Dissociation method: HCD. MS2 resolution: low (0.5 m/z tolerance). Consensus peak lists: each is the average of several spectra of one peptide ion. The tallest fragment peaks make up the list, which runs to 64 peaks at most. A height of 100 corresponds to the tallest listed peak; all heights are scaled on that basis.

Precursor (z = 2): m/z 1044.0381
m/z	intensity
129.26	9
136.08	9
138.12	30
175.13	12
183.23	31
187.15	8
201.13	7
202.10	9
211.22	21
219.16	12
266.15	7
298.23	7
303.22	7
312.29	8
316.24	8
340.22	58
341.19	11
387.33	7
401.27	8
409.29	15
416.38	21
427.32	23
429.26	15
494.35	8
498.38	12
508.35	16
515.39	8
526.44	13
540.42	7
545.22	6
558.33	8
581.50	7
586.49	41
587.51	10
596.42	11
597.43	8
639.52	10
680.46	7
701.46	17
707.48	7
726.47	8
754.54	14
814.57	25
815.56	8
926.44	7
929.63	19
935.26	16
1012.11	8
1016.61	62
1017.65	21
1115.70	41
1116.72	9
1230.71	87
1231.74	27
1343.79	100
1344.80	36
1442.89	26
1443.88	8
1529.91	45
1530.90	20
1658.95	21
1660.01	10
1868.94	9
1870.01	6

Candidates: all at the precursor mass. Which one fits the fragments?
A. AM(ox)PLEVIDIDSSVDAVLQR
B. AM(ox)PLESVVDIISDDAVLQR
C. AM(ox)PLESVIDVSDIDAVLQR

Option C.

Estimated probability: 0.99
Matched peaks:
1343.79 y(12)
1230.71 y(11)
1016.61 y(9)
1529.91 y(14)
586.49 y(5)
1115.70 y(10)
1344.80 y(12) isotope
1231.74 y(11) isotope
1442.89 y(13)
814.57 y(7)
1658.95 y(15)
416.38 y(3)
1017.65 y(9) isotope
1530.90 y(14) isotope
929.63 y(8)
701.46 y(6)
935.26 y(17) 2+
429.26 b(4)
175.13 y(1)
498.38 y(4)-NH3
219.16 b(2)
1660.01 y(15) isotope
587.51 y(5) isotope
1868.94 y(17)
1116.72 y(10) isotope
202.10 b(2)-NH3
558.33 b(5)
1443.88 y(13) isotope
316.24 b(3)
726.47 b(7)-H2O
401.27 a(4)
515.39 y(4)
815.56 y(7) isotope
303.22 y(2)
298.23 b(3)-H2O
201.13 b(2)-H2O
540.42 b(5)-H2O
1870.01 y(17) isotope